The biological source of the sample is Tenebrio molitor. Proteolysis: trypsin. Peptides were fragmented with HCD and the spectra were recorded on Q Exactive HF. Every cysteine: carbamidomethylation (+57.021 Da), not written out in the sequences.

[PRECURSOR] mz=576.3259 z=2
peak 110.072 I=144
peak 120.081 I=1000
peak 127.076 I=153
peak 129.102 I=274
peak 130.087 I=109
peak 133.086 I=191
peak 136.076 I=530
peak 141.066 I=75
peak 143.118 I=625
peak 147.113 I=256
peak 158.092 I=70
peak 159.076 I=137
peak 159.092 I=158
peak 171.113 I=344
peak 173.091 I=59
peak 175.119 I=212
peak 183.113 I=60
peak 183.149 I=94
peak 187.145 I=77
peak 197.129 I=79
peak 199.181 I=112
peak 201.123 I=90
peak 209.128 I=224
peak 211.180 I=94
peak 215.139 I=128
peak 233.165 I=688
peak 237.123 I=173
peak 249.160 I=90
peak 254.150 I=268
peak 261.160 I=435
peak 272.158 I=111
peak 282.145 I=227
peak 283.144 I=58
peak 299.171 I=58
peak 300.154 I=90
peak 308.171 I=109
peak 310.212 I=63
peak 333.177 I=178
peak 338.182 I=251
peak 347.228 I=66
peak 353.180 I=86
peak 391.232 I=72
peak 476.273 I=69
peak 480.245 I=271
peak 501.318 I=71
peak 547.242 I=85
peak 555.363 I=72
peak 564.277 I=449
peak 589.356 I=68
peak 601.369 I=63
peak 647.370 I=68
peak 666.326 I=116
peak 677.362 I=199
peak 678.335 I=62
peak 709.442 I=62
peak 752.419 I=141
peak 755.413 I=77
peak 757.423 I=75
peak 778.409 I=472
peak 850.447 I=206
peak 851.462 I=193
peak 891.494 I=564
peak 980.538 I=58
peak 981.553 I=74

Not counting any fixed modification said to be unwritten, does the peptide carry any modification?
No, nothing to report.

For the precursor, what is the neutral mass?
1150.637 Da, found by subtracting 1.00728 from the m/z and multiplying the difference by 2.

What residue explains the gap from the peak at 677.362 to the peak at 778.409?
The spacing of 101.047 matches threonine (T), whose residue mass is 101.048.

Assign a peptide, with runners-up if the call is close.
1) FLLTLPEYR: 0.99

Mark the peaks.
120.081 -> Imm-F | 136.076 -> Imm-Y | 158.092 -> y1-NH3 | 175.119 -> y1 | 187.145 -> int LT-CO | 197.129 -> int LT-H2O | 215.139 -> int LT | 233.165 -> a2 | 261.160 -> b2 | 338.182 -> y2 | 564.277 -> y4 | 677.362 -> y5 | 778.409 -> y6 | 891.494 -> y7

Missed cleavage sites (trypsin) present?
None present.